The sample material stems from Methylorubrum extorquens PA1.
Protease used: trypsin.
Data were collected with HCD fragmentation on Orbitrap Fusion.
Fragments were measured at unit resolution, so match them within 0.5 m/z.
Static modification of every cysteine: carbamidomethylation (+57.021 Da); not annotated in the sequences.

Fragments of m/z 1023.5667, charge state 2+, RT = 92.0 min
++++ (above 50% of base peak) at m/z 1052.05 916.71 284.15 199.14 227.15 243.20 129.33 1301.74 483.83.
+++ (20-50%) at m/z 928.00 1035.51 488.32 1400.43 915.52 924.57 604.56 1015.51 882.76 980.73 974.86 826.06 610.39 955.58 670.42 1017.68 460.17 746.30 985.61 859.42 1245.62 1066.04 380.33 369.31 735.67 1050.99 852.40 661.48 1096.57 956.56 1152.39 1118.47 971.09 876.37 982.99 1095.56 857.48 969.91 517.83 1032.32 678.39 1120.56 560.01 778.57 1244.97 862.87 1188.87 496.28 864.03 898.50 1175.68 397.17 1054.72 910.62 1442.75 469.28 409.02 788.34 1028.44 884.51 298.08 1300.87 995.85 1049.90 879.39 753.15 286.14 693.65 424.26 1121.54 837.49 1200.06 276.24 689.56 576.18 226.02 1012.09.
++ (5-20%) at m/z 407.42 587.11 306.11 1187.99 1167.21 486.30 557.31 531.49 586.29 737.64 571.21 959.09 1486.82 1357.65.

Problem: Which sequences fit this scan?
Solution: ILGIYEGTNGIQAIDLVTR [99%]

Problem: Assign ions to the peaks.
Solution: {"276.24": "y2", "488.32": "y4", "915.52": "y8", "1028.44": "y9", "1300.87": "y12", "1357.65": "y13", "1486.82": "y14", "910.62": "y17²⁺", "227.15": "b2", "284.15": "b3", "397.17": "b4", "689.56": "b6", "746.30": "b7", "586.29": "y5-NH3", "898.50": "y8-NH3", "199.14": "a2", "661.48": "a6"}